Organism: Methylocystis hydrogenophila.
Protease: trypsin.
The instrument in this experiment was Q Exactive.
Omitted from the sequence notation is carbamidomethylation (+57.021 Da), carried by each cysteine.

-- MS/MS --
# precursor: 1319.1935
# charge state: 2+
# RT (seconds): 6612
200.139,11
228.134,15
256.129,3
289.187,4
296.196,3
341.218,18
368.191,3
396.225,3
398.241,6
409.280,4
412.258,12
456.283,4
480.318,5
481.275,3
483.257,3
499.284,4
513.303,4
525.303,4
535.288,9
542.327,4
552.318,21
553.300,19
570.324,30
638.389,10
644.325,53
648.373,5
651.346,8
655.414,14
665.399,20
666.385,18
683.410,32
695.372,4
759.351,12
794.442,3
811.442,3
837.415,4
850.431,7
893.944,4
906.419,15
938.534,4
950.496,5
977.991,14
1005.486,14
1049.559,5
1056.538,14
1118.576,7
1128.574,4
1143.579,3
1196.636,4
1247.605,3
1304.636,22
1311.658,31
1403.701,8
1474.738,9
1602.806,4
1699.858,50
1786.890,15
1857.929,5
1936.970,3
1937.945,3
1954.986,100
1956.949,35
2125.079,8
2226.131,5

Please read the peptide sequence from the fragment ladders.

Precursor (2+) at m/z 1319.1935: neutral mass 2636.372 Da.

y ions read from the C-terminal end; the starting point is water plus a proton (19.018):
y? 289.187: +270.169 = a gap (residues unknown)
y? 644.325: +355.138 = a gap (residues unknown)
y? 759.351: +115.026 = D
y? 906.419: +147.068 = F
y? 1005.486: +99.067 = V
y? 1118.576: +113.090 = L/I
y? 1247.605: +129.029 = E
y? 1304.636: +57.031 = G
y? 1403.701: +99.065 = V
y? 1474.738: +71.037 = A
y? 1602.806: +128.068 = a gap consistent with Q, or A + G
y? 1699.858: +97.052 = P
y? 1786.890: +87.032 = S
y? 1857.929: +71.039 = A
y? 1954.986: +97.057 = P
y? 2125.079: +170.093 = a gap consistent with A + V, or G + L/I
y? 2226.131: +101.052 = T
Last y ion to whole peptide (MH+): 411.25 = a gap (residues unknown)

Here is the b series, read from the N-terminus and starting from a proton (1.007):
b2 228.134: +227.127 = a gap consistent with A + R, or L/I + N, or Q + V
b3 341.218: +113.084 = L/I
b4 412.258: +71.040 = A
b5 513.303: +101.045 = T
b6 570.324: +57.021 = G
b7 683.410: +113.086 = L/I
b? 938.534: +255.124 = a gap (residues unknown)

Partial sequence: {227.127}LATGLPASP{128.068}AVGELVFD{355.138}{270.169}. Read L as L or I.

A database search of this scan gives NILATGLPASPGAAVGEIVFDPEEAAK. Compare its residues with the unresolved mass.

227.127 = NI (calculated 227.127)
128.068 = GA (calculated 128.059)
355.138 = PEE (calculated 355.138)
270.169 = AAK (calculated 270.169)
Whole peptide: calculated 2636.370 Da, measured 2636.372.

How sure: very high, 99%
Fragment annotation: a2 200.139; b2 228.134; internal-PAS 256.129; y3 289.187; b3 341.218; internal-PGAAV 396.225; b4 412.258; b5 513.303; a6 542.327; b6-H2O 552.318; b6-NH3 553.300; b6 570.324; y6 644.325; a7 655.414; b7-H2O 665.399; b7-NH3 666.385; b7 683.410; y7 759.351; y17++ 850.431; y18++ 893.944; y8 906.419; b10 938.534; y20++ 977.991; y9 1005.486; y10 1118.576; y25-H2O++ 1196.636; y11 1247.605; y12 1304.636; y13 1403.701; y14 1474.738; y16 1602.806; y17 1699.858; y18 1786.890; y19 1857.929; y20-H2O 1936.970; y20-NH3 1937.945; y20 1954.986; y22 2125.079; y23 2226.131